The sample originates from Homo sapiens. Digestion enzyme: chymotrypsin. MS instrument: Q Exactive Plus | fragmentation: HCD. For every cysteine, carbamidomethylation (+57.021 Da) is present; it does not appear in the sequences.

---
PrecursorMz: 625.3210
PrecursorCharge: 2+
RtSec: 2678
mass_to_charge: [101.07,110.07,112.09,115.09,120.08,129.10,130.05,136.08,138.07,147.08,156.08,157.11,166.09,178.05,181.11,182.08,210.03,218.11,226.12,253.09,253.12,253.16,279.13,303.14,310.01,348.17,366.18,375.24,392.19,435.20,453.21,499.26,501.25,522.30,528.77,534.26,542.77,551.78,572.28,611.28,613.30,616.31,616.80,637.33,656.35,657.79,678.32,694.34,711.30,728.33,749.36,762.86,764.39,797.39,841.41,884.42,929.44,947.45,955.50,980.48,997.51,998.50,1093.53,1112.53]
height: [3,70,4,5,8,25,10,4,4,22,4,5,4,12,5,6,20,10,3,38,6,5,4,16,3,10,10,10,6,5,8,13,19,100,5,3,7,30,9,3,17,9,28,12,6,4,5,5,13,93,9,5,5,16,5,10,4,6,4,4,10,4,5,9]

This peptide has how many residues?
10 residues.

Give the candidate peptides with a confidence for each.
* RNQVDDIRSF | highly likely, 90%

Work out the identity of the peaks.
- 166.09: y1
- 253.12: y2
- 522.30: y4
- 637.33: y5
- 1093.53: y9
- 613.30: b5
- 728.33: b6
- 841.41: b7
- 499.26: b8^2
- 542.77: b9^2
- 392.19: y3-NH3
- 711.30: b6-NH3
- 980.48: b8-NH3
- 534.26: b9-NH3^2
- 616.31: parent-H2O^2
- 616.80: parent-NH3^2
- 101.07: Imm-Q
- 112.09: Imm-R-NH3
- 120.08: Imm-F

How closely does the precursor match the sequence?
Calculated m/z 625.3178 implies an error of +5.1 ppm.

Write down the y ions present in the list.
y1, y2, y4, y5 and y9.